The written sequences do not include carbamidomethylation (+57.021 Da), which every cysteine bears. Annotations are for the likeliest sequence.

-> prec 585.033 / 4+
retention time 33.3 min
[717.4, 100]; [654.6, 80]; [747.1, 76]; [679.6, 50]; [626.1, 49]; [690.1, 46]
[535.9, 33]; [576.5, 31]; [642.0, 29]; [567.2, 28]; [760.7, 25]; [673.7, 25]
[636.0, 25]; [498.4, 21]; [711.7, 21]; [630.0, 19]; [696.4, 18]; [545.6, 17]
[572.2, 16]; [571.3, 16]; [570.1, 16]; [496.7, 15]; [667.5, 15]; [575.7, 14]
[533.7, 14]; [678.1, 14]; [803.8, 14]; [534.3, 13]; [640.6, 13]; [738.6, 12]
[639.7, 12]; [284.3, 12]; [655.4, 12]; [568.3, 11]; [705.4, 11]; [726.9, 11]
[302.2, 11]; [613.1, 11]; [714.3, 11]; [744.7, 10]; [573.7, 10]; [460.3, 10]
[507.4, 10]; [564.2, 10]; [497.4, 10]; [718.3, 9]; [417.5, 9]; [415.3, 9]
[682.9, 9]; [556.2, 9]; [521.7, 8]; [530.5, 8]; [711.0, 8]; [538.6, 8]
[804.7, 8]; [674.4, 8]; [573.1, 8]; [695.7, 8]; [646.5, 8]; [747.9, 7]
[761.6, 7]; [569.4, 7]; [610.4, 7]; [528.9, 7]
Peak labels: 626.1 [y9++] | 654.6 [y10++] | 690.1 [y11++] | 747.1 [y12++] | 679.6 [y17+++] | 717.4 [y18+++] | 302.2 [b3+] | 415.3 [b4+]
Top hit: STILSTELNAGPDYEHYDRR
Assignment confidence: probable
Mods: none
Molecular formula: C100H153N29O36
Theoretical neutral mass: 2336.1033 Da
Matched intensity: 36%
Cleavages seen: 7 of 19
Protein's organism: Trypanosoma brucei
Precursor neutral mass: 2336.103 Da

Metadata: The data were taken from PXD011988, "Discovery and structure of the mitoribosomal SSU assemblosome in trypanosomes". The sample analysed here came from Trypanosoma brucei brucei TREU927. Sample conditions: strain: TREU927; material: affinity-purified mitoribosomal small subunit assembly intermediate. Proteins were proteolysed with trypsin. Spectrometer: LTQ Orbitrap Elite. MS2 resolution: low (0.5 m/z tolerance).